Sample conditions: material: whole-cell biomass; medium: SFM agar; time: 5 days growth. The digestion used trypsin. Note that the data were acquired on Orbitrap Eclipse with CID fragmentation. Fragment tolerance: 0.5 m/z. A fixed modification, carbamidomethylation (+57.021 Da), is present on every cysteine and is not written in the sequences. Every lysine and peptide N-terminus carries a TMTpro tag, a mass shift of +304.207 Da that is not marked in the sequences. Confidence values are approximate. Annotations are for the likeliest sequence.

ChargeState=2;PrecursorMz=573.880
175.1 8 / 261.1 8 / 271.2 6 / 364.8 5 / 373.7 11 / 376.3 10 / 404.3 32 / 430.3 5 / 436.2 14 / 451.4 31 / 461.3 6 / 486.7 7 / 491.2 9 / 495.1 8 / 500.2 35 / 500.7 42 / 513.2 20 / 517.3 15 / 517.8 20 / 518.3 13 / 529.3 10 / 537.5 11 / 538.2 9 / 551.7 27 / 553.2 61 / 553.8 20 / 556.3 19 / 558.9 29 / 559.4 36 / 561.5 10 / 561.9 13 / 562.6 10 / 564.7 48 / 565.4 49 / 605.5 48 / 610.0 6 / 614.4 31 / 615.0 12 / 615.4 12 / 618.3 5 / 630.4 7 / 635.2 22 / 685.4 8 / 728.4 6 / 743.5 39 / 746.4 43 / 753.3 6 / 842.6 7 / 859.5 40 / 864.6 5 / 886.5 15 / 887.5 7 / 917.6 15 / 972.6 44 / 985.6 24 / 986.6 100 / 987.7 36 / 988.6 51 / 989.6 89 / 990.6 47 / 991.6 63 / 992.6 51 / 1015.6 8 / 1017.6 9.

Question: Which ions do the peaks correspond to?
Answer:
- y1 +R, 175.1
- y4 +QLL, 529.3
- y5 +T, 630.4
- y6 +L, 743.5
- b1 +V, 404.3
- b2 +L, 517.3
- b3 +T, 618.3
- b4 +Q, 746.4
- b5 +L, 859.5
- b6 +L, 972.6
- y2-NH3, 271.2
- b4-H2O, 728.4
- b5-NH3, 842.6
- a1, 376.3
- prec-H2O++, 564.7

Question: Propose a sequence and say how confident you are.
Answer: VLTQLLR
Certainty: firm, 99%

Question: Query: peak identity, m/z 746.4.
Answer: The annotation at m/z 746.4 is b4, which stands for the first 4 residues (VLTQ), charge 1+.

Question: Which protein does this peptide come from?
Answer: Muramoyltetrapeptide carboxypeptidase (KY5_6826, A0A291QK46), residues 231 to 237.

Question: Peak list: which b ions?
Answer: b1, b2, b3, b4, b5 and b6.

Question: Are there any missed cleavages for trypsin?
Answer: No missed cleavages.